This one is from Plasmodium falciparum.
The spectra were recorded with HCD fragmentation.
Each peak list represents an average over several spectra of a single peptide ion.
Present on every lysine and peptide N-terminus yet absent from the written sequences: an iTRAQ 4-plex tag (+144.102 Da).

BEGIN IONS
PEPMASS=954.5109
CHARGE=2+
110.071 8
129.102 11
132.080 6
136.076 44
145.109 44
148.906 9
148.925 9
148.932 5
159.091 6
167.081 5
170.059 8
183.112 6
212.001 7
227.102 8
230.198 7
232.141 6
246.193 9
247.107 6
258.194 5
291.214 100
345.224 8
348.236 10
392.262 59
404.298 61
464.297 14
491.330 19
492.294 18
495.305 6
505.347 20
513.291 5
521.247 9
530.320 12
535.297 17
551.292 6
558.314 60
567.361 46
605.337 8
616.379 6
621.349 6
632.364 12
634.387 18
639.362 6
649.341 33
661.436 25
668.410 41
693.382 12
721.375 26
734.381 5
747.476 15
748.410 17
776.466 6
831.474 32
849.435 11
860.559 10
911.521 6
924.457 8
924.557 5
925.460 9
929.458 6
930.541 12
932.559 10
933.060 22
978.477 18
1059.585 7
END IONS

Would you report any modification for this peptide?
Negative.

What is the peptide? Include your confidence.
LWNYQEVYTYLK
Posterior probability: 0.99
Close rivals: none in contention

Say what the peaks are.
y1+ (291.214); y2+ (404.298); b3+ (558.314); y3+ (567.361); imm. Y (136.076); intact tag (145.109); y4+ (668.410); y5+ (831.474); b4+ (721.375); b6+ (978.477); y6+ (930.541); a4+ (693.382); a3+ (530.320); b5+ (849.435); y7+ (1059.585); a1+ (230.198); imm. W (159.091); b1+ (258.194)